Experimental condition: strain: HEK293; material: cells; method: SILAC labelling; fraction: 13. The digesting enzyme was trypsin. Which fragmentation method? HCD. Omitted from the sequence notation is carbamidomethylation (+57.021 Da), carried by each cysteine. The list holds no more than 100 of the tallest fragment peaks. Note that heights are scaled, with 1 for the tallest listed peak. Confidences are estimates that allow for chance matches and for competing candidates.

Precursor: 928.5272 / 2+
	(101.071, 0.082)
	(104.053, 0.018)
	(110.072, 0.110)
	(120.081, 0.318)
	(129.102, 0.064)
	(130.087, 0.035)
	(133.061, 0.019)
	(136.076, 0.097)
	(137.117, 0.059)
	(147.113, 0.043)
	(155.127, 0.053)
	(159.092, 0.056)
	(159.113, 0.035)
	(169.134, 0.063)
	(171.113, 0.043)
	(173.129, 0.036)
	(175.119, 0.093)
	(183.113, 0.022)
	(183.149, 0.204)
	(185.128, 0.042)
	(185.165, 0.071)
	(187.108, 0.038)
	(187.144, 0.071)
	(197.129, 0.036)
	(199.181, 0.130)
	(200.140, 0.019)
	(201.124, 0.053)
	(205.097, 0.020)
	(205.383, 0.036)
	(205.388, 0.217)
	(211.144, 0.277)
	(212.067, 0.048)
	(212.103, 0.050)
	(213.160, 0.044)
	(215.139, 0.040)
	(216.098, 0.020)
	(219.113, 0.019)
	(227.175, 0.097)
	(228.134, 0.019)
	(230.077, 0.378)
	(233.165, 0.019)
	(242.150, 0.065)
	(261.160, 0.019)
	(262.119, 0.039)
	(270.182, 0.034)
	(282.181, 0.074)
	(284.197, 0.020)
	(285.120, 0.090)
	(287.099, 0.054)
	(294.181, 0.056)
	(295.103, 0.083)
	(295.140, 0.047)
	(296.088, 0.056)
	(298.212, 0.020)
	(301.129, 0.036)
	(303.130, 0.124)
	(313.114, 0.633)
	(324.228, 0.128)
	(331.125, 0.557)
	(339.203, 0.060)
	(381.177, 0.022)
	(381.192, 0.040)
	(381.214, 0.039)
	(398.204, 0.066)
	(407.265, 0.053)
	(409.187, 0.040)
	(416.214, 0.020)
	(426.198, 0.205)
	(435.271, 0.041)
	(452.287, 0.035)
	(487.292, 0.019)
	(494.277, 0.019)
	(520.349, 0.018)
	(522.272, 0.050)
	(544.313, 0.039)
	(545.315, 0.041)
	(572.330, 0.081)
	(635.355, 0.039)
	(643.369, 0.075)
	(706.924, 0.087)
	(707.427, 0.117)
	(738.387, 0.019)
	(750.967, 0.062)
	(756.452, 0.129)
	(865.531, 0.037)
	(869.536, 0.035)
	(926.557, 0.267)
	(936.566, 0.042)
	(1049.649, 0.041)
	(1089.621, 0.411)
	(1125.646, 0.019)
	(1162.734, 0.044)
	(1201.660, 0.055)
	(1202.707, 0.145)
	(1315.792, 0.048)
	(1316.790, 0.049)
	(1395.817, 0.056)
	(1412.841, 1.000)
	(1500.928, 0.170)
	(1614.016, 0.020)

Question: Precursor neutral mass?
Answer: 1855.040 Da. Working: subtract the proton mass 1.00728 from the m/z, then multiply by 2.

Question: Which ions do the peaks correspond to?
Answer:
H immonium	110.072
F immonium	120.081
Y immonium	136.076
int(GI)	171.113
y1+	175.119
int(IP-CO)	183.149
int(LA)	185.128
int(TI-CO)	187.144
int(TI-H2O)	197.129
int(LL-CO)	199.181
int(IP)	211.144
b2-H2O+	212.067
int(TI)	215.139
int(NT)	216.098
int(LL)	227.175
b2+	230.077
int(FL-CO)	233.165
int(FL)	261.160
int(GIL)	284.197
int(ILA)	298.212
a3+	303.130
b3-H2O+	313.114
int(IPL)	324.228
b3+	331.125
b4-H2O+	426.198
y3+	435.271
int(PLLY)	487.292
int(PLLYG)	544.313
y9++	545.315
y4+	572.330
y5+	643.369
y12++	706.924
y12++ isotope	707.427
y6+	756.452
y7+	869.536
y8+	926.557
y9+	1089.621
y10+	1202.707
y11+	1315.792
y11+ isotope	1316.790
y12-NH3+	1395.817
y12+	1412.841

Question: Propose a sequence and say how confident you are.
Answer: DNTIPLLYGILAHFLR (99%)